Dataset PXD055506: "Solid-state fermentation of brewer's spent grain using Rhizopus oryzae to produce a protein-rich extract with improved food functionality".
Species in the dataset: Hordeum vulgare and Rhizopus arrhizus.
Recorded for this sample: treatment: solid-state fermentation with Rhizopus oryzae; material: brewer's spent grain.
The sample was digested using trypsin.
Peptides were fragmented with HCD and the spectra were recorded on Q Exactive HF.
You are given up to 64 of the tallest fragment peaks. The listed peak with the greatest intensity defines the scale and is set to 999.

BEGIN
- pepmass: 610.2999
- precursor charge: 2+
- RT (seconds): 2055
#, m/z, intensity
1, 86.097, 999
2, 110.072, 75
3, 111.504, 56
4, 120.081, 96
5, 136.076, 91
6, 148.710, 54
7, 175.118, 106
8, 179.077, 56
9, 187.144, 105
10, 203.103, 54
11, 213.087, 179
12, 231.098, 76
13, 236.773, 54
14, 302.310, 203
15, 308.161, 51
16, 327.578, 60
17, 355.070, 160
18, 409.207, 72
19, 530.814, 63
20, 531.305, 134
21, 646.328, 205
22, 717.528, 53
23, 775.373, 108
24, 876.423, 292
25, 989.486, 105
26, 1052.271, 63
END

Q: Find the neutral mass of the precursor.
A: Take the m/z, subtract 1.00728, multiply what remains by 2, and you get 1218.585 Da.

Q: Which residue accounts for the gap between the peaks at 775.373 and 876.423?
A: The separation is 101.050, consistent with threonine (T) at residue mass 101.048.

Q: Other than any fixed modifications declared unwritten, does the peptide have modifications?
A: Negative.

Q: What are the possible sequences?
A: ETITEDGWLR
Estimated probability: 99%

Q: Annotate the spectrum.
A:
imm(L/I) 86.097
y(7) 876.423
y(5) 646.328
b(2)-H2O 213.087
y(4) 531.305
y(6) 775.373
y(1) 175.118
b(2) 231.098
a(2) 203.103

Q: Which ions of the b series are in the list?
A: b2.